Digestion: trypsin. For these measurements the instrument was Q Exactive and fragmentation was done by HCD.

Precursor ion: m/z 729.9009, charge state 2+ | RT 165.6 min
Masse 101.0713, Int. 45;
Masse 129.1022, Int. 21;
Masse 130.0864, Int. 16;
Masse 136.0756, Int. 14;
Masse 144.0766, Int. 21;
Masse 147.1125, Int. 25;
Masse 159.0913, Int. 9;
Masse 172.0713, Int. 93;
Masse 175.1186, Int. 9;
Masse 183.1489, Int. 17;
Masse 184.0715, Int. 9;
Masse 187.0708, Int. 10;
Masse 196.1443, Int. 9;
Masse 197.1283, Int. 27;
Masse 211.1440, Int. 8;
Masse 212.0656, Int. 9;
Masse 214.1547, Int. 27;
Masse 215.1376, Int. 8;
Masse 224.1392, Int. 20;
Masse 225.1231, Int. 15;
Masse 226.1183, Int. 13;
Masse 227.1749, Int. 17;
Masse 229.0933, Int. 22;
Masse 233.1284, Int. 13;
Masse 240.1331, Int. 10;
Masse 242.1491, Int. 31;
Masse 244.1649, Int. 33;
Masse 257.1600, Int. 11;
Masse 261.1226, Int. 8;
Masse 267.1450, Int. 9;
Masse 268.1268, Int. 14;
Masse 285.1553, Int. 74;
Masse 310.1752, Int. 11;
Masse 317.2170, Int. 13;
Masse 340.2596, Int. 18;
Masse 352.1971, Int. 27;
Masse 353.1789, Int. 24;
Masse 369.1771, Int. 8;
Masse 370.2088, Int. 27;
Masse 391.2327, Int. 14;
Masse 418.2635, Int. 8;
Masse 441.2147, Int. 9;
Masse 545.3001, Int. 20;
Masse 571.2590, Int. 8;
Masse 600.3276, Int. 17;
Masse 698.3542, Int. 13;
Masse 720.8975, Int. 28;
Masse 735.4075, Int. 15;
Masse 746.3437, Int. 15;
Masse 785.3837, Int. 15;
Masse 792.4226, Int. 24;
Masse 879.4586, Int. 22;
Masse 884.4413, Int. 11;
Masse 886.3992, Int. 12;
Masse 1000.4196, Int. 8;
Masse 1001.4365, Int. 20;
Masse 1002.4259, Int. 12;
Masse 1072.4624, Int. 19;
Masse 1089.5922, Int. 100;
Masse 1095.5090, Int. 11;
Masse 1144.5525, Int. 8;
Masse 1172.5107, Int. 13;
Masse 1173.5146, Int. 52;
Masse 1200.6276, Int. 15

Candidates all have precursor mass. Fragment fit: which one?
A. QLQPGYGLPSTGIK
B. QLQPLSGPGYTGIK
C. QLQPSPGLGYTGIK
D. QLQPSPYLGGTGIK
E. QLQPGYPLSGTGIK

Result: B, QLQPLSGPGYTGIK. Match counts for b and y ions: 7 for A, 10 for B, 7 for C, 7 for D and 7 for E.

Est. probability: 0.99
Peak annotations:
a1: 101.07
y1-H2O: 129.10
y1-NH3: 130.09
imm. Y: 136.08
y1: 147.11
internal PL-CO: 183.15
internal PL: 211.14
a2: 214.15
b2-H2O: 224.14
b2-NH3: 225.12
internal QP: 226.12
b2: 242.15
y3: 317.22
b3-H2O: 352.20
b3-NH3: 353.18
b3: 370.21
y4: 418.26
y11^2+: 545.30
y12-H2O^2+: 600.33
prec-H2O^2+: 720.90
y7: 735.41
y8: 792.42
y9: 879.46
y11: 1089.59
y12-NH3: 1200.63